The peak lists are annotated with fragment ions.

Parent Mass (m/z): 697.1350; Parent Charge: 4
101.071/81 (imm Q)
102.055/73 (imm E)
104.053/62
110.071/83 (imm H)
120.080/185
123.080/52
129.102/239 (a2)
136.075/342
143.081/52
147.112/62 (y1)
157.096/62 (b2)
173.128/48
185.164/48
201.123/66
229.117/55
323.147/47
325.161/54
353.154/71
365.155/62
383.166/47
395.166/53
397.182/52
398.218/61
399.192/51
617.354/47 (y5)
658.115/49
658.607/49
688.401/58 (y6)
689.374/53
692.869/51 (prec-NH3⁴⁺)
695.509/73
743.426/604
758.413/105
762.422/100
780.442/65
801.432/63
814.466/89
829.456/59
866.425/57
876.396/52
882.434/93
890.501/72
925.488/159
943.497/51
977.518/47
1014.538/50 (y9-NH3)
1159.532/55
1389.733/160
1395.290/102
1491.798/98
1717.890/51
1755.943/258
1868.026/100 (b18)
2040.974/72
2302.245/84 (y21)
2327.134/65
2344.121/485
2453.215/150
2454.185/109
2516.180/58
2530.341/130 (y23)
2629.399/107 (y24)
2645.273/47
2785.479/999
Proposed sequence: GVVEVTHDLQKHLAGLGLTEAIDKNK, 90%
Modifications: none | Formula: C122H205N35O39 | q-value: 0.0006 | Observed mass: 2784.511 Da

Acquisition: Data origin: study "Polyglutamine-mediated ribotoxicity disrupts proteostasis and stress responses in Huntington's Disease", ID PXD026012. Species in the dataset: Homo sapiens and Mus musculus. Sample conditions: method: HCD, Orbitrap MS/MS peak list (MaxQuant). The digesting enzyme was trypsin. These are deconvoluted peaks, so an ion of higher charge, the precursor included, can appear at its 1+ m/z.